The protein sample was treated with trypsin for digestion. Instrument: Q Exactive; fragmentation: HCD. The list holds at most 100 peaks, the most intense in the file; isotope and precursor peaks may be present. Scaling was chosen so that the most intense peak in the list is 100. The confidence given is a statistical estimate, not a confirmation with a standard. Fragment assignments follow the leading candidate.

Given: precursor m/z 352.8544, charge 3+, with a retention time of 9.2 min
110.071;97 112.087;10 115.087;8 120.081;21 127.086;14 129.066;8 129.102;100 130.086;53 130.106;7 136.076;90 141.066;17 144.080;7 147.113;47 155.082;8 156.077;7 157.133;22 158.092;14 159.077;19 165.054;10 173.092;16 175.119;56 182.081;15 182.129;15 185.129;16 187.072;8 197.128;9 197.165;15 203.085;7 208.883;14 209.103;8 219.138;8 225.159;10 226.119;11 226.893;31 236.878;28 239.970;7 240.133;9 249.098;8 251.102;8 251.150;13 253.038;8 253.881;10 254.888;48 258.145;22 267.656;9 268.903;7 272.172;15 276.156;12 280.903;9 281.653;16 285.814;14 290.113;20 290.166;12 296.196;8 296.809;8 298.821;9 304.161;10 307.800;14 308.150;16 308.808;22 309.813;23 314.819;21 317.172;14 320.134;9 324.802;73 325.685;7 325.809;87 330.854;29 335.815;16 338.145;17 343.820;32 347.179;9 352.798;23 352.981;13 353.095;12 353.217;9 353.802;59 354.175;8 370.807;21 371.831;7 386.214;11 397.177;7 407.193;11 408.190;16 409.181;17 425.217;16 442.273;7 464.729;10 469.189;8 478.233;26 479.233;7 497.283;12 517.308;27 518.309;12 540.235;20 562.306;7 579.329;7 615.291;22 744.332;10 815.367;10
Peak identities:
110.071 → immonium H
129.102 → y1-H2O
130.086 → y1-NH3
130.106 → y1-H2O isotope
147.113 → y1
225.159 → b2-NH3
258.145 → y2-H2O
276.156 → y2
281.653 → b5-NH3^2+
290.166 → b5^2+
296.196 → b3-NH3
308.150 → y5^2+
317.172 → b6-NH3^2+
320.134 → AEH-H2O internal
325.685 → b6^2+
338.145 → AEH internal
347.179 → prec-NH3^3+
407.193 → y3
408.190 → y7^2+
409.181 → AEHA internal
442.273 → b4
464.729 → y8^2+
469.189 → EHAM internal
478.233 → y4
479.233 → y4 isotope
562.306 → b5-NH3
579.329 → b5
615.291 → y5
744.332 → y6
815.367 → y7
First choice: KLAEHAMEK (prob. 99%)
Mods: none
Monoisotopic mass: 1055.5434 Da
Precursor mass error: -1.9 ppm
Share of listed intensity explained: 32%
Neutral mass: 1055.541 Da